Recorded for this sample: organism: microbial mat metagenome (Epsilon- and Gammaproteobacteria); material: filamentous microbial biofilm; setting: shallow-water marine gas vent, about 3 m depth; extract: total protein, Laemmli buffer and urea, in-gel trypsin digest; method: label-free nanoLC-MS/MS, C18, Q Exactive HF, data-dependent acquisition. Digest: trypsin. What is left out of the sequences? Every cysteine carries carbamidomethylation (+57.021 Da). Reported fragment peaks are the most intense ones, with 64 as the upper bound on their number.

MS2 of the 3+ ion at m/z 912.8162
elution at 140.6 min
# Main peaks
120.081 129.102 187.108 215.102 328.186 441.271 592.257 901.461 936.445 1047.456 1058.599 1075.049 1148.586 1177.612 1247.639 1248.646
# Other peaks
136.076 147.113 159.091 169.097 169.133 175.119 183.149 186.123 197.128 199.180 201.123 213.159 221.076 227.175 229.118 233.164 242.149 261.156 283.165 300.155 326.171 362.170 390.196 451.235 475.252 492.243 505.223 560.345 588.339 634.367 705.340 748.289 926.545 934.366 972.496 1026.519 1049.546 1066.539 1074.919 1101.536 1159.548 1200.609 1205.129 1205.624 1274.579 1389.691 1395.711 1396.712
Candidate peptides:
1. DVLLFPAMRPEAPVVEAPVISDENK (confident)
PTMs: none | Theoretical neutral mass: 2735.4204 Da | Share of listed intensity explained: 71% | Cleavages seen: 16 of 24 | Observed mass: 2735.427 Da | Stretches of unproven order: D1-V2, A7-A12, P13-V14, P18-V19
Fragment ions: immonium F 120.081, y1-H2O 129.102, y1 147.113, int(PA) 169.097, int(PV-CO) 169.133, a2 187.108, int(PV) 197.128, int(LL-CO) 199.180, int(IS) 201.123, int(VL) 213.159, b2 215.102, int(LL) 227.175, int(VE) 229.118, y2 261.156, int(VEA) 300.155, b3 328.186, y3 390.196, b4 441.271, y8++ 451.235, y4 505.223, a5 560.345, b5 588.339, y5 592.257, y6 705.340, y8 901.461, y9 972.496, y19++ 1026.519, y20-NH3++ 1066.539, y20++ 1075.049, y10 1101.536, y21++ 1148.586, y11 1200.609, y22++ 1205.129, y13 1396.712